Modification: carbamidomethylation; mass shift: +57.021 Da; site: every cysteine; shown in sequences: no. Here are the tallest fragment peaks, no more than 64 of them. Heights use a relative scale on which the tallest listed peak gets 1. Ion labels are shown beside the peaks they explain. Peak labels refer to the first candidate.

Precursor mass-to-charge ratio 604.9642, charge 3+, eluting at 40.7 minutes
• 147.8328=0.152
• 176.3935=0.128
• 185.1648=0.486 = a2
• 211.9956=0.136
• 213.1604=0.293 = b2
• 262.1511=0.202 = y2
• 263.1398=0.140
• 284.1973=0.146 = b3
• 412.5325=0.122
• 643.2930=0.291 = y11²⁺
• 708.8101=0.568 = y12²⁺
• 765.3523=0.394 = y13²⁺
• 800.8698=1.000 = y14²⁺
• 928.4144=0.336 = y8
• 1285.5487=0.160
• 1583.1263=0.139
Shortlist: {"LVALMDELDDLAHDSR": 0.90}
Precursor mass error: -0.9 ppm; Bond coverage: 6 of 15; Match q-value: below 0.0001; Species: Ferrimicrobium acidiphilum; Measured neutral mass: 1811.871 Da; Residues whose order the peaks leave open: L1-V2, D6-L8, D9-D14, S15-R16

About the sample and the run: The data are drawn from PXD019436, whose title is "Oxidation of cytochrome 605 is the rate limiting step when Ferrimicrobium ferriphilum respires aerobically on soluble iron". Sample: Ferrimicrobium acidiphilum DSM 19497. Sample details: strain: DSM 19497; material: cells. Proteolytic enzyme: trypsin. Spectra from Orbitrap Fusion, fragmentation method HCD.